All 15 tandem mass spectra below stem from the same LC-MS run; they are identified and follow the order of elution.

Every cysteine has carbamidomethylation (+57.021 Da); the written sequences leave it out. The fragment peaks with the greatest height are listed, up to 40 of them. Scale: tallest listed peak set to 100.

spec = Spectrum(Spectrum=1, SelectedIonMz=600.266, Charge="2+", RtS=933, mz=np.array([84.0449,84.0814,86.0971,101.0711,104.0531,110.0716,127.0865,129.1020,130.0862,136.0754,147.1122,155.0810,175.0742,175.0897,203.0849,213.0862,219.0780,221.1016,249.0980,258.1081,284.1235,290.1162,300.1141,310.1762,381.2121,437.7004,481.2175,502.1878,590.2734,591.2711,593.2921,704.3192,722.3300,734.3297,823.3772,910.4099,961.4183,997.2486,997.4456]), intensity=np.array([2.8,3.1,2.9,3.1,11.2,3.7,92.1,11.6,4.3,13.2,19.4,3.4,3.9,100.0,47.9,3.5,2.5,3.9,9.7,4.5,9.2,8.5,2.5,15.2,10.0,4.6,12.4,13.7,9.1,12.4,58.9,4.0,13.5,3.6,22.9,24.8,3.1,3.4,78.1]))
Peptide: AMSSTEPDAYK
Confidence in the match: 0.99
PTMs: none
Formula: C50H78N12O20S
Backbone bonds with an ion: 8 of 10
Protein: dolichyl-diphosphooligosaccharide--protein glycotransferase (NEZAVI_LOCUS9864, A0A9P0MS63)
Protein positions: 578-588
Fragment ions:
mz,ion
175.0897,a2
997.4456,y9
593.2921,y5
203.0849,b2
910.4099,y8
823.3772,y7
147.1122,y1
310.1762,y2
722.3300,y6
136.0754,immonium Y
129.1020,y1-H2O
104.0531,immonium M
381.2121,y3
284.1235,internal PDA
290.1162,b3
130.0862,y1-NH3
704.3192,y6-H2O
213.0862,internal PD
84.0814,immonium K-NH3
84.0449,immonium E-H2O
219.0780,internal MS

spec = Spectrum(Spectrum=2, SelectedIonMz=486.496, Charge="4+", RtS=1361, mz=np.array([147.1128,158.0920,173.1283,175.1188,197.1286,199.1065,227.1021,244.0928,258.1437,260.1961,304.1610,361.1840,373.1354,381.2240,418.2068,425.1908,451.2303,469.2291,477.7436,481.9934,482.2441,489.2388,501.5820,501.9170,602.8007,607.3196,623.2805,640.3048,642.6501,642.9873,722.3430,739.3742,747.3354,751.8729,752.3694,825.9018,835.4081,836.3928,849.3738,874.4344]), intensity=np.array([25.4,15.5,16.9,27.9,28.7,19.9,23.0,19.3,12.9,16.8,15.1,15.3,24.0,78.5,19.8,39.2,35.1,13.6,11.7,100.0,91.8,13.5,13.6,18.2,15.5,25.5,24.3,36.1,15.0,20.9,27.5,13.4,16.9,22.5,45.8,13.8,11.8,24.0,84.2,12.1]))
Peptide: QIRPEDNLKPEGDFER
Confidence in the match: 0.90
PTMs: none
Formula: C83H131N25O29
Backbone bonds with an ion: 7 of 15
Protein: Uncharacterized protein (NEZAVI_LOCUS3782, A0A9P0H2R7)
Fragment ions:
mz,ion
481.9934,prec-H2O++++
482.2441,prec-NH3++++
849.3738,y7
381.2240,b3-NH3
425.1908,y7++
451.2303,y3
175.1188,y1
722.3430,b6-NH3
607.3196,b5-NH3
623.2805,y5
836.3928,b7-NH3
227.1021,internal PE
199.1065,internal PE-CO
418.2068,b7-H2O++
158.0920,y1-NH3
602.8007,y10++
361.1840,b6-H2O++
304.1610,y2
489.2388,y8++
739.3742,b6
835.4081,b7-H2O

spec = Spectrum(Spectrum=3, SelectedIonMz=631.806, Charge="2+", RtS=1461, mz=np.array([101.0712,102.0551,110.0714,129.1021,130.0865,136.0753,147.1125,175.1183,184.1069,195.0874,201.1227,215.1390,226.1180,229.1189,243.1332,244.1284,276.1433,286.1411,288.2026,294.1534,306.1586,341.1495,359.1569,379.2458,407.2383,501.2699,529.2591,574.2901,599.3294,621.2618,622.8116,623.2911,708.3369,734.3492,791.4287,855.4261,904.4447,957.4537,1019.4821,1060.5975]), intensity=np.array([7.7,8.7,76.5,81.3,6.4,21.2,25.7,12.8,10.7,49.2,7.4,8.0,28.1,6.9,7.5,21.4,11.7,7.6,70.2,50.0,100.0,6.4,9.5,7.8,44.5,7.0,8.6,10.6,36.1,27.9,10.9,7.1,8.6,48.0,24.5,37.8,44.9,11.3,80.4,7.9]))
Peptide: DKDGLLEADMR
Confidence in the match: 0.99
PTMs: none
Formula: C51H87N15O20S
Backbone bonds with an ion: 7 of 10
Protein: Alpha-2-macroglobulin receptor-associated protein (NEZAVI_LOCUS9666, A0A9P0HDL6)
Protein positions: 107-117
Fragment ions:
mz,ion
306.1586,y2
1019.4821,y9
734.3492,y6
904.4447,y8
226.1180,b2-H2O
621.2618,y5
244.1284,b2
175.1183,y1
957.4537,b9
574.2901,y10++
359.1569,b3
102.0551,immonium E
529.2591,b5
215.1390,internal LE-CO
286.1411,internal DGL
243.1332,internal LE
623.2911,prec-NH3++
341.1495,b3-H2O

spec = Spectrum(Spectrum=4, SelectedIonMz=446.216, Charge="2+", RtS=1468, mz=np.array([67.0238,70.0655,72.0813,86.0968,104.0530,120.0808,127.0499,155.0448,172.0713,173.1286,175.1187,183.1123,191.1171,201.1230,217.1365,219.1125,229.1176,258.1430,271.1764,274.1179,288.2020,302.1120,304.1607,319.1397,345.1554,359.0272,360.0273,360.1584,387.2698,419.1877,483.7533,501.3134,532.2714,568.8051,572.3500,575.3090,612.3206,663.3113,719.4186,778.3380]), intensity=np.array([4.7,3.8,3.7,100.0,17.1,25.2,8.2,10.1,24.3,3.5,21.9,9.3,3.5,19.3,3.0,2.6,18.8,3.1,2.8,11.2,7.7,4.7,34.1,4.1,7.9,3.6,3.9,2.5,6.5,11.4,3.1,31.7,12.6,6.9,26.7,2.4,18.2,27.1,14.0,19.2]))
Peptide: LDMLDER
Confidence in the match: 0.99
PTMs: none
Formula: C36H62N10O14S
Backbone bonds with an ion: 6 of 6
Fragment ions:
mz,ion
86.0968,immonium L/I
304.1607,y2
663.3113,y5
175.1187,y1
201.1230,a2
778.3380,y6
229.1176,b2
104.0530,immonium M
532.2714,y4
419.1877,y3
360.1584,b3
Further peaks fit a co-eluting peptide: GNFANVIR [z=2] - b2 172.0713, y2 288.2020, b3 319.1397, y3 387.2698, y4 501.3134, y5 572.3500, y6 719.4186

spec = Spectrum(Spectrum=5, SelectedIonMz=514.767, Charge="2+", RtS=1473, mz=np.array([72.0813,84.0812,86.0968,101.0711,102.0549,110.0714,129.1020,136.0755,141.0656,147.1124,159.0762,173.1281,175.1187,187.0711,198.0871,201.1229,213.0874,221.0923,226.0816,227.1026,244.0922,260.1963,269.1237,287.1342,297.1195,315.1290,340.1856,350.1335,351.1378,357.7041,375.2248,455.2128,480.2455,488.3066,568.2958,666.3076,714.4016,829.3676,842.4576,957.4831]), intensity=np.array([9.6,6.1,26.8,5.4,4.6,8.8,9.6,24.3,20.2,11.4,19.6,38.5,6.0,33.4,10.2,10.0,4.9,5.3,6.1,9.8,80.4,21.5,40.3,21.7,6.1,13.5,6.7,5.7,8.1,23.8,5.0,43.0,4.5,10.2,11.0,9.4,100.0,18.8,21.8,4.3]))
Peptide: ADGAPELDIK
Confidence in the match: 0.99
PTMs: none
Formula: C44H73N11O17
Backbone bonds with an ion: 8 of 9
Protein: Glycine--tRNA ligase (NEZAVI_LOCUS5821, A0A9P0H530)
Protein positions: 82-91
Fragment ions:
mz,ion
714.4016,y6
244.0922,b3
455.2128,internal PELD
187.0711,b2
86.0968,immonium L/I
357.7041,y6++
842.4576,y8
287.1342,a4
260.1963,y2
159.0762,a2
315.1290,b4
147.1124,y1
568.2958,internal PELDI
488.3066,y4
227.1026,internal PE
129.1020,y1-H2O
340.1856,internal PEL
297.1195,b4-H2O
226.0816,b3-H2O
84.0812,immonium K-NH3
375.2248,y3
102.0549,immonium E
957.4831,y9

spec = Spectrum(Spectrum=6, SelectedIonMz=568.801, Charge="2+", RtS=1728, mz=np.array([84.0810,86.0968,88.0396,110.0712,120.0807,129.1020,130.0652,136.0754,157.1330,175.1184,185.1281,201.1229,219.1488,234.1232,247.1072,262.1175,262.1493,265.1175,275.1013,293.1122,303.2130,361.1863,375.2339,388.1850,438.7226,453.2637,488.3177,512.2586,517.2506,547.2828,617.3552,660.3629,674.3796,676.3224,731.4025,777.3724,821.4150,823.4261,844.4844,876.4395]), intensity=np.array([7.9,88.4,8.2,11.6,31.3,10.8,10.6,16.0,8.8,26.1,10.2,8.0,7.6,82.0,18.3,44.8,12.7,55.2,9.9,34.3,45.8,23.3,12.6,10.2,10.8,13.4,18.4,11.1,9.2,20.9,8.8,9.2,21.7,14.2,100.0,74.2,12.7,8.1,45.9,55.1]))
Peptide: EYLGGEIISR
Confidence in the match: 0.99
PTMs: none
Formula: C50H81N13O17
Backbone bonds with an ion: 8 of 9
Protein: DNA damage-binding protein 1 (NEZAVI_LOCUS2985, A0A9P0H362)
Protein positions: 581-590
Fragment ions:
mz,ion
731.4025,y7
86.0968,immonium L/I
265.1175,a2
844.4844,y8
293.1122,b2
175.1184,y1
674.3796,y6
488.3177,y4
136.0754,immonium Y
262.1493,y2
375.2339,y3
388.1850,b3-H2O
275.1013,b2-H2O
617.3552,y5
201.1229,internal IS

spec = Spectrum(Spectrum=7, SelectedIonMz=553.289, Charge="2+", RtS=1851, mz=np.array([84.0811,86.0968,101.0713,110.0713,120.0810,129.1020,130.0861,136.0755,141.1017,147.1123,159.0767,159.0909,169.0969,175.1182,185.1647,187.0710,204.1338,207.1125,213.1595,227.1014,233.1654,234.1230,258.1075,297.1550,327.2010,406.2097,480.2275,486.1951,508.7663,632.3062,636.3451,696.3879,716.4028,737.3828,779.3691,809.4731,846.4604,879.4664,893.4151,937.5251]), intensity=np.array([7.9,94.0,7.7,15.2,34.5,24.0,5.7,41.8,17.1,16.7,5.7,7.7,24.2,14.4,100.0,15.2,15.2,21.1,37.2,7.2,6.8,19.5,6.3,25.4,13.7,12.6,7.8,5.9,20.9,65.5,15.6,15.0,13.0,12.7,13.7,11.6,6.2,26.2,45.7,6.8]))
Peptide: LVNFPEMQK
Confidence in the match: 0.99
PTMs: none
Formula: C50H80N12O14S
Backbone bonds with an ion: 5 of 8
Protein: Bis(5'-nucleosyl)-tetraphosphatase [asymmetrical] (NEZAVI_LOCUS7562, A0A9P0MGS6)
Protein positions: 120-128
Fragment ions:
mz,ion
185.1647,a2
86.0968,immonium L/I
632.3062,y5
893.4151,y7
213.1595,b2
120.0810,immonium F
129.1020,y1-H2O
147.1123,y1
327.2010,b3
779.3691,y6
406.2097,y3
84.0811,immonium K-NH3
101.0713,immonium Q
227.1014,internal PE
130.0861,y1-NH3

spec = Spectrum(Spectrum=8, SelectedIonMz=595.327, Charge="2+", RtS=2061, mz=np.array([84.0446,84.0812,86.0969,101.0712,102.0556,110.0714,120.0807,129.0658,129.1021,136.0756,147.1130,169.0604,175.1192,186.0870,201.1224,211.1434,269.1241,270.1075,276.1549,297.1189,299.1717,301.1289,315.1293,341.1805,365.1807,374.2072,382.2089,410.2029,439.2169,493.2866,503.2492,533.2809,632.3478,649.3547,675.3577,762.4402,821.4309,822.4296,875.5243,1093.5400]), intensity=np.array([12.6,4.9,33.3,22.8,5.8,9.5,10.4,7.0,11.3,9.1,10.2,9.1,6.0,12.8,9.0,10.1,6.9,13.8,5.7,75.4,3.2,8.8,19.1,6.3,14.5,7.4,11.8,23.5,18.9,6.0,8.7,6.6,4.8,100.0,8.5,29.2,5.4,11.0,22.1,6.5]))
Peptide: EGQLLPLYEK
Confidence in the match: 0.99
PTMs: none
Formula: C55H88N12O17
Backbone bonds with an ion: 6 of 9
Protein: Ubiquitin carboxyl-terminal hydrolase (NEZAVI_LOCUS5711, A0A9P0EHL9)
Protein positions: 299-308
Fragment ions:
mz,ion
649.3547,y5
297.1189,b3-H2O
86.0969,immonium L/I
762.4402,y6
410.2029,b4-H2O
101.0712,immonium Q
875.5243,y7
315.1293,b3
439.2169,y3
186.0870,internal GQ
84.0446,immonium E-H2O
129.1021,y1-H2O
147.1130,y1
211.1434,internal LP
169.0604,b2-H2O
136.0756,immonium Y
503.2492,internal PLYE
374.2072,internal PLY
493.2866,y8-H2O++
102.0556,a1
276.1549,y2
84.0812,immonium K-NH3
299.1717,internal GQL

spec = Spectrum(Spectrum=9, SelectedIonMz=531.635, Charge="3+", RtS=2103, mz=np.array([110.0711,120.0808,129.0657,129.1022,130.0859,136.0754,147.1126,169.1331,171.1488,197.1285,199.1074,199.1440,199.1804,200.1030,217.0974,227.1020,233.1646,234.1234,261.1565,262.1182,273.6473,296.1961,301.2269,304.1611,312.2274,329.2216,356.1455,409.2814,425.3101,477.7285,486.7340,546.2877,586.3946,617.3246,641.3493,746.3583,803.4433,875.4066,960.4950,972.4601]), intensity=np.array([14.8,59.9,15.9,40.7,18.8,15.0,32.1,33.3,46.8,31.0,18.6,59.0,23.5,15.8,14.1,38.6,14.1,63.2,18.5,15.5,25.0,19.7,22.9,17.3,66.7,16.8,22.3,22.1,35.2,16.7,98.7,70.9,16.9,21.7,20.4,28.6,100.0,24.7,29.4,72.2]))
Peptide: VVIIPVPEEAPSSQK
Confidence in the match: 0.99
PTMs: none
Formula: C72H121N17O23
Backbone bonds with an ion: 8 of 14
Protein: SUEL-type lectin domain-containing protein (NEZAVI_LOCUS14678, A0A9P0HR81)
Protein positions: 847-861
Fragment ions:
mz,ion
486.7340,y9++
972.4601,y9
546.2877,y5
312.2274,b3
199.1440,b2
171.1488,a2
129.1022,y1-H2O
227.1020,internal PE
425.3101,b4
169.1331,internal PV-CO
147.1126,y1
197.1285,internal PV
273.6473,y5++
875.4066,y8
356.1455,internal PEE
617.3246,y6
130.0859,y1-NH3
199.1074,internal PE-CO
477.7285,y9-H2O++

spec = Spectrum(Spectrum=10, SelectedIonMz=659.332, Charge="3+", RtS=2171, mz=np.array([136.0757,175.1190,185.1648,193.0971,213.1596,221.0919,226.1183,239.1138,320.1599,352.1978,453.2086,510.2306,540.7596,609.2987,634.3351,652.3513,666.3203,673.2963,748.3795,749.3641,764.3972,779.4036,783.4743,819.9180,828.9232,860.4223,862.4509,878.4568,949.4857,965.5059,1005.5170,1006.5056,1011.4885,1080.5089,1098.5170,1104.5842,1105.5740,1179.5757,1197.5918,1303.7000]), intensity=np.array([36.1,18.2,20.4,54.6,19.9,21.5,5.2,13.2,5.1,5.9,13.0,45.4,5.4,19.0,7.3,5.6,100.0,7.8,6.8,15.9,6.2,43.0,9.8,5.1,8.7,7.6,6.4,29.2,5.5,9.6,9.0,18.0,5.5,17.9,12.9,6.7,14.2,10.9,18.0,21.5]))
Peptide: GYVESHPQLSVLGVGYDR
Confidence in the match: 0.99
PTMs: none
Formula: C88H134N24O28
Backbone bonds with an ion: 12 of 17
Protein: Hypoxia up-regulated protein 1 (NEZAVI_LOCUS3009, A0A9P0H3Q8)
Protein positions: 244-261
Fragment ions:
mz,ion
666.3203,y6
193.0971,a2
510.2306,y4
779.4036,y7
136.0757,immonium Y
221.0919,b2
1303.7000,y12
185.1648,internal VL-CO
213.1596,internal VL
609.2987,y5
175.1190,y1
1197.5918,b11
1080.5089,b10-H2O
453.2086,y3
1098.5170,b10
1179.5757,b11-H2O
965.5059,y9
828.9232,y15++
673.2963,b6
764.3972,y14++
652.3513,y12++
1011.4885,b9
540.7596,b10-H2O++
226.1183,internal PQ
320.1599,b3
819.9180,y15-H2O++

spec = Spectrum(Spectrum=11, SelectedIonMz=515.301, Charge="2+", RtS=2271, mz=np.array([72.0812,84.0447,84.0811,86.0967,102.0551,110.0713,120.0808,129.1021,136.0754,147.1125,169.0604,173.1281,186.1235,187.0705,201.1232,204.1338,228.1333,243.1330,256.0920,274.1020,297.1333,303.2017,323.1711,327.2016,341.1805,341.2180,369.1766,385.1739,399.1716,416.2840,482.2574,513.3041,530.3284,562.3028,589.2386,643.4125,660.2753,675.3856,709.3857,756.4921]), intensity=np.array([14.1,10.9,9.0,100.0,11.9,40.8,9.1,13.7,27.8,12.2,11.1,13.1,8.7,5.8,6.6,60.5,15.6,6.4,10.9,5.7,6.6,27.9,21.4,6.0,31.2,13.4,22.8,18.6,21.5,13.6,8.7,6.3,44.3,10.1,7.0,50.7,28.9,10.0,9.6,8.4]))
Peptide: EGSLLNLVGK
Confidence in the match: 0.99
PTMs: none
Formula: C45H80N12O15
Backbone bonds with an ion: 8 of 9
Protein: Vesicle-fusing ATPase (NEZAVI_LOCUS5913, A0A9P0MH30)
Protein positions: 188-197
Fragment ions:
mz,ion
86.0967,immonium L/I
204.1338,y2
643.4125,y6
530.3284,y5
303.2017,y3
369.1766,b4-H2O
228.1333,internal LN
72.0812,immonium V
129.1021,y1-H2O
416.2840,y4
341.2180,internal LLN
173.1281,internal SL-CO
147.1125,y1
102.0551,a1
169.0604,b2-H2O
256.0920,b3-H2O
84.0447,immonium E-H2O
709.3857,b7-H2O
84.0811,immonium K-NH3
482.2574,b5-H2O
186.1235,y2-H2O
756.4921,y7
201.1232,internal SL
513.3041,y5-NH3
327.2016,internal NLV
187.0705,b2
274.1020,b3

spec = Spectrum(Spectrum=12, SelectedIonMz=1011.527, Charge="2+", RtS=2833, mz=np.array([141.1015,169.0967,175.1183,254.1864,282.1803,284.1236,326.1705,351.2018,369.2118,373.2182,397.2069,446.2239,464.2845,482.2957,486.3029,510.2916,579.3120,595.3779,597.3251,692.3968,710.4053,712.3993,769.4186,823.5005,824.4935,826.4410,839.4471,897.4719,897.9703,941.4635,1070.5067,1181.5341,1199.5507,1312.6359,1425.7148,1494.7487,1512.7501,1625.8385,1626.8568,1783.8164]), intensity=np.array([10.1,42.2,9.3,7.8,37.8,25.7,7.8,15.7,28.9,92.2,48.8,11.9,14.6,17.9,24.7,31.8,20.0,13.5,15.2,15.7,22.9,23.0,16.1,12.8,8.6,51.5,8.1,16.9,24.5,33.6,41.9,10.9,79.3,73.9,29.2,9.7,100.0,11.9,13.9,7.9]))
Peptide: IDPAISLLEEDGGPELPTR
Confidence in the match: 0.99
PTMs: none
Formula: C88H144N22O32
Backbone bonds with an ion: 15 of 18
Protein: Protein RER1 (NEZAVI_LOCUS12637, A0A9P0MR56)
Protein positions: 84-102
Fragment ions:
mz,ion
1512.7501,y14
373.2182,y3
1199.5507,y11
1312.6359,y12
826.4410,y8
397.2069,b4
169.0967,internal PA
1070.5067,y10
282.1803,internal PAI
941.4635,y9
510.2916,b5
1425.7148,y13
369.2118,a4
284.1236,internal DPA
486.3029,y4
897.9703,y17++ iso1
712.3993,y6
710.4053,b7
579.3120,b6-H2O
482.2957,a5
897.4719,y17++
769.4186,y7
692.3968,b7-H2O
597.3251,b6
595.3779,internal PAISLL
1625.8385,y15
1181.5341,y11-H2O
141.1015,internal PA-CO
1494.7487,y14-H2O
175.1183,y1
326.1705,b3

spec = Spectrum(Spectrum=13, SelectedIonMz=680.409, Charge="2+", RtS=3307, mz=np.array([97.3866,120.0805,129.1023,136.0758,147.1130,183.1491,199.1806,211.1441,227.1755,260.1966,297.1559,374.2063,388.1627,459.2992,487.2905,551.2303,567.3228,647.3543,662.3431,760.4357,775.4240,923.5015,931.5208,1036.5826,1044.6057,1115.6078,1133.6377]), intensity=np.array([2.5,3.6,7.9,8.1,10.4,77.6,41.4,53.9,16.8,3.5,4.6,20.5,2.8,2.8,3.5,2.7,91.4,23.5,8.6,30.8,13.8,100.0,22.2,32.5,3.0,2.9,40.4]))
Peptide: LLPLYINCLLK
Confidence in the match: 0.99
PTMs: only the fixed ones
Formula: C65H110N14O15S
Backbone bonds with an ion: 7 of 10
Protein: Protein transport protein Sec24C (NEZAVI_LOCUS12574, A0A9P0HLV5)
Protein positions: 1069-1079
Fragment ions:
mz,ion
923.5015,y7
567.3228,y9++
183.1491,internal LP-CO
211.1441,internal LP
199.1806,a2
1133.6377,y9
1036.5826,y8
760.4357,y6
647.3543,y5
374.2063,internal PLY
227.1755,b2
147.1130,y1
136.0758,immonium Y
129.1023,y1-H2O
260.1966,y2
487.2905,internal LPLY
388.1627,internal INC
551.2303,internal YINC

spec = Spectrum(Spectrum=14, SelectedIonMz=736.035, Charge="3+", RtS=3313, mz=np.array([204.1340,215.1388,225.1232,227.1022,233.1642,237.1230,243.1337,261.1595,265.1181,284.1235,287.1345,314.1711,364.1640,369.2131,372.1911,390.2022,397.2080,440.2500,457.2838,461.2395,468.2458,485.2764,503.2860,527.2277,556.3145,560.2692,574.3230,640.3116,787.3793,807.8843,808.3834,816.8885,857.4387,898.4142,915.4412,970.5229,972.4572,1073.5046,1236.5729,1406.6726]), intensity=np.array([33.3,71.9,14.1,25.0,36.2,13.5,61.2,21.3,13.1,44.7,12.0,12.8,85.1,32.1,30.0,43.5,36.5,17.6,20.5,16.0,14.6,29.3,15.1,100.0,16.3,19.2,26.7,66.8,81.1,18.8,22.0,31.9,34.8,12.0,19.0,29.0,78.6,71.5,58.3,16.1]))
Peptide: ELFIAPEGIYTGQFLYCGK
Confidence in the match: 0.99
PTMs: only the fixed ones
Formula: C104H152N22O29S
Backbone bonds with an ion: 15 of 18
Protein: Large ribosomal subunit protein uL2 (NEZAVI_LOCUS12199, A0A9P0MQL8)
Protein positions: 74-92
Fragment ions:
mz,ion
527.2277,y4
364.1640,y3
787.3793,y6
972.4572,y8
215.1388,a2
1073.5046,y9
640.3116,y5
243.1337,b2
1236.5729,y10
284.1235,internal PEG
390.2022,b3
397.2080,internal PEGI
233.1642,internal LF-CO
857.4387,b8
204.1340,y2
816.8885,y14++
372.1911,b3-H2O
485.2764,b4-H2O
970.5229,b9
574.3230,b5
227.1022,internal PE
808.3834,y14-NH3++
261.1595,internal LF
560.2692,internal PEGIY
915.4412,y7
807.8843,y14-H2O++
556.3145,b5-H2O
1406.6726,y12
503.2860,b4
225.1232,b2-H2O
237.1230,internal YT-CO
265.1181,internal YT
287.1345,internal TGQ
898.4142,y7-NH3

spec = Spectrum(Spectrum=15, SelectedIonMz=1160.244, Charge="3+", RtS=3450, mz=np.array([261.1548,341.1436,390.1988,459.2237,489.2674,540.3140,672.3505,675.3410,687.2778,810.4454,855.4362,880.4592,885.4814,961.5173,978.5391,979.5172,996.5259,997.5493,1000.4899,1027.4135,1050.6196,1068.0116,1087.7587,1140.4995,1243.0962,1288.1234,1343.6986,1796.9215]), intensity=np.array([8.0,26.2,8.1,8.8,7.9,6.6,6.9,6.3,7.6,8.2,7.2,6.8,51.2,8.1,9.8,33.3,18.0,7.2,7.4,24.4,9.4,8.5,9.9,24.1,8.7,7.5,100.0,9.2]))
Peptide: LQQAVGNVSVPDVAGSCPQDIPVFDPLWVENK
Confidence in the match: 0.90
PTMs: only the fixed ones
Formula: C155H240N40O49S
Backbone bonds with an ion: 9 of 31
Protein: PCI domain-containing protein (NEZAVI_LOCUS8331, A0A9P0HB69)
Protein positions: 99-130
Fragment ions:
mz,ion
1343.6986,y11
885.4814,y7
979.5172,b10-NH3
341.1436,internal PQD
978.5391,b10-H2O
1796.9215,y15
459.2237,internal PVFD
810.4454,b8
390.1988,y3
261.1548,y2
489.2674,y4
672.3505,y11++
880.4592,b9-NH3
540.3140,b5
675.3410,y5

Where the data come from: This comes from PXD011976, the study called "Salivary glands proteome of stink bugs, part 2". Source species: Nezara viridula. Conditions of this sample: material: salivary glands; sex and stage: mature female; extract: soluble protein extract, trypsin digest. The protease used was trypsin. The instrument used was Q Exactive Plus.